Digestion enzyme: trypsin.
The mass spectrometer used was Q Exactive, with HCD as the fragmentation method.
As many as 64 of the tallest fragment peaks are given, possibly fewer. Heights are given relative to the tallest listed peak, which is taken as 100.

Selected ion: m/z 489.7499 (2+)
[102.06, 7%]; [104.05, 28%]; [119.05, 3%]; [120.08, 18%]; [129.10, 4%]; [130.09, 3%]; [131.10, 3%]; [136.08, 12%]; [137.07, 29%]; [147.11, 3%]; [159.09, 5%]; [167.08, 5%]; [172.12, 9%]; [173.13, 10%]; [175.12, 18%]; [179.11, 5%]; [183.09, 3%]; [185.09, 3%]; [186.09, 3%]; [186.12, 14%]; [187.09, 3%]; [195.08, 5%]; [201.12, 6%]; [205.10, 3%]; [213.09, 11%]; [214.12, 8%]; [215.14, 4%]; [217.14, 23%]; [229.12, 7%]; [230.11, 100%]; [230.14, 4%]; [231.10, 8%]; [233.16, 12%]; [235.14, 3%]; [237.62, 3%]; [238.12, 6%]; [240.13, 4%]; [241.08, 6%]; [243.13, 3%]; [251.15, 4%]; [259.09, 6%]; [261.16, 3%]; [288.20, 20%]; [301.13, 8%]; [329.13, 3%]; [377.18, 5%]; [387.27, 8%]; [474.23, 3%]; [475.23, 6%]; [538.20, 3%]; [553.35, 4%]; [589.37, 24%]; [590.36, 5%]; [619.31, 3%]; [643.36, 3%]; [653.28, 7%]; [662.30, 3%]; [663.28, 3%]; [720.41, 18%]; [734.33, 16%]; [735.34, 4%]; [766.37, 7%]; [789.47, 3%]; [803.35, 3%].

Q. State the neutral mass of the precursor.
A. A neutral mass of 977.485 Da follows from (m/z − 1.00728) × 2.

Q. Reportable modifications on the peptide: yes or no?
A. Negative.

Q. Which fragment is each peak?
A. M immonium (104.05), y5+ (589.37), y2+ (288.20), y1+ (175.12), y6+ (720.41), a2+ (231.10), y3+ (387.27), a1+ (102.06), b2+ (259.09), b2-H2O+ (241.08)

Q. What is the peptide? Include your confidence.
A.
  EEMTTVLR, confident, 98%

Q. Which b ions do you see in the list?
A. b2.